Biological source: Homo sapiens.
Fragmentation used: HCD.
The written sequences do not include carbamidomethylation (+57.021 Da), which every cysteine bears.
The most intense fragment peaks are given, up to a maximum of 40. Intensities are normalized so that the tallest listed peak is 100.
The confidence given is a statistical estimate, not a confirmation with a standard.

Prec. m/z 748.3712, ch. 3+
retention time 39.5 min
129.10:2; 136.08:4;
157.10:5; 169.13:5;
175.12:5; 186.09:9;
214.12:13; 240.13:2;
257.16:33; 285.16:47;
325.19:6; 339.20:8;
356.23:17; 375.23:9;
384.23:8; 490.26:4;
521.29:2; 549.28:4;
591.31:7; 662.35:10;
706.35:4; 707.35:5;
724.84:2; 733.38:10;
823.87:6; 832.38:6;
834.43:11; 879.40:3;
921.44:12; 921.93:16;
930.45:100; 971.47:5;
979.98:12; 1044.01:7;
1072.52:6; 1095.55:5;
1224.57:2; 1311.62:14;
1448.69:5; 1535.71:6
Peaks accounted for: 175.12 (y1 +R), 375.23 (y3 +LS), 490.26 (y4 +D), 591.31 (y5 +T), 662.35 (y6 +A), 733.38 (y7 +A), 834.43 (y8 +T), 1095.55 (y10 +NF), 1311.62 (y12 +SE), 1448.69 (y13 +H), 724.84 (y13++), 1535.71 (y14 +S), 832.38 (y15++ +Q), 930.45 (y17++ +PV), 979.98 (y18++ +V), 1044.01 (y20++ +GA), 1072.52 (y21++ +G), 157.10 (b2 +VG), 214.12 (b3 +G), 285.16 (b4 +A), 384.23 (b5 +V), 823.87 (y15-NH3++), 921.44 (y17-H2O++), 921.93 (y17-NH3++), 971.47 (y18-NH3++), 129.10 (a2), 257.16 (a4), 356.23 (a5), 186.09 (internal GGA), 325.19 (internal PVQ), 549.28 (internal PVQSH)
Sequence: VGGAVPVQSHSENFTAATDLSR
How sure: 0.99
Modifications: none | Chemical formula: C95H151N29O34 | Error: -2.7 ppm | Explained intensity: 92% | Protein: Tumor necrosis factor receptor superfamily member 19 (TNFRSF19, Q9NS68) | Residues: 356-377 | Order taken from the database: P6-V7, S11-E12, N13-F14, L20-S21